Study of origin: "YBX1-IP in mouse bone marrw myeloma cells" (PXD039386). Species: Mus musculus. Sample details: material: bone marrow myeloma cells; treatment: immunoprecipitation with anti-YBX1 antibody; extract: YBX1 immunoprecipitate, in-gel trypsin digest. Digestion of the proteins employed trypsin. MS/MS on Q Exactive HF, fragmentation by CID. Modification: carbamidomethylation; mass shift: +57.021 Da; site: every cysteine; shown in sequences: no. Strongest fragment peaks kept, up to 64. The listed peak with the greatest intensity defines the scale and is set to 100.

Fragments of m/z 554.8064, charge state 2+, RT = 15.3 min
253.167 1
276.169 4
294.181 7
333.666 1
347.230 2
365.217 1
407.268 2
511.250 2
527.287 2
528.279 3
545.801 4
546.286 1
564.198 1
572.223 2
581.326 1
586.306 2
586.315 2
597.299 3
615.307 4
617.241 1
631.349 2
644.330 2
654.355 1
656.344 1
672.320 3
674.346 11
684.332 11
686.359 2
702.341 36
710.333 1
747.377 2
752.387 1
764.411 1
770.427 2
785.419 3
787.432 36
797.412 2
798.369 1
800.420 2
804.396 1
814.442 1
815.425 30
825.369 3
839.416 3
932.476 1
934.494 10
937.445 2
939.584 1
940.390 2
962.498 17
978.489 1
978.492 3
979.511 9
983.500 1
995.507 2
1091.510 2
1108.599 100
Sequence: LREESSIFK
ID confidence: confident
Close rivals: none
Mods: none
Formula: C49H81N13O16
Monoisotopic mass: 1107.5924 Da
Mass error: +5.2 ppm
Share of listed intensity explained: 82%
Identified fragments: 1108.599: parent, 787.432: a7, 702.341: b6, 815.425: b7, 962.498: b8, 674.346: a6, 684.332: b6-H2O, 934.494: a8, 294.181: y2, 545.801: parent-H2O^2+, 615.307: b5, 276.169: y2-H2O, 597.299: b5-H2O, 839.416: y7, 528.279: b4, 797.412: b7-H2O, 511.250: b4-NH3, 995.507: y8, 407.268: y3, 978.489: y8-NH3, 546.286: parent-NH3^2+, 581.326: y5, 253.167: b2-NH3